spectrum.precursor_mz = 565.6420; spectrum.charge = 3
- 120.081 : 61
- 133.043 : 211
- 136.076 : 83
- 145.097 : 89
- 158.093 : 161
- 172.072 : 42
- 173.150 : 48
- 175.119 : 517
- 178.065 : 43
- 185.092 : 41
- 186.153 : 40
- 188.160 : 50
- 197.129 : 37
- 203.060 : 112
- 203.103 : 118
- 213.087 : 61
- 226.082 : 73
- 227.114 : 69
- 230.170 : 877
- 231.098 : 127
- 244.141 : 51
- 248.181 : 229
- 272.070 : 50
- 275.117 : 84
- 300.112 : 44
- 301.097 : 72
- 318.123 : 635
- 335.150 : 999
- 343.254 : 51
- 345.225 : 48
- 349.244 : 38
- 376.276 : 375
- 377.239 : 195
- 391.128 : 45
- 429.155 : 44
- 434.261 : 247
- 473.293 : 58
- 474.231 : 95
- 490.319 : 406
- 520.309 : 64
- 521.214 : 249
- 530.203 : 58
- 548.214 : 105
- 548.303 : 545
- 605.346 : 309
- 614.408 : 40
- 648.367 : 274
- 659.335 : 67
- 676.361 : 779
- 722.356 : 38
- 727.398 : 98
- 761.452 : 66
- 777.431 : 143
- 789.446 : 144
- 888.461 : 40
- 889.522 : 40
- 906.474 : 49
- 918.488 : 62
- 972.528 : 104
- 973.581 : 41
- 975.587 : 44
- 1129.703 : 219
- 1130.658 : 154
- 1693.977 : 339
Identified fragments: 376.276: y1 +K[+229.1629]; 490.319: y2 +N; 777.431: y5 +SAE; 906.474: y6 +E; 377.239: b1 +[+229.1629]-F; 434.261: b2 +G; 548.303: b3 +N; 676.361: b4 +Q; 789.446: b5 +L; 918.488: b6 +E; 473.293: y2-NH3; 888.461: y6-H2O; 659.335: b4-NH3; 349.244: a1; 520.309: a3; 648.367: a4; 761.452: a5; 120.081: immonium F; 230.170: whole tag
Candidates: {"[+229.1629]-FGNQLESAENK[+229.1629]": "very strong"}
Modifications: a TMT 6/10/11-plex tag on the N-terminus and a TMT 6/10/11-plex tag on K11; Precursor error: +0.0 ppm; Intensity explained: 42%; Backbone bonds with an ion: 8 of 10; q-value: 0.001

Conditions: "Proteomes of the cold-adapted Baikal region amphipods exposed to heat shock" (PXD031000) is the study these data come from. Sample conditions: organism: Eulimnogammarus verrucosus; material: whole body; mixed conditions: heat shock (24.6 °C, 24 h), control 6 °C before and after exposition, pooled reference. Digestion protease: trypsin. Analysis was carried out on Q Exactive. Multiply charged fragments may be listed at their singly charged m/z, since the data were charge-deconvoluted.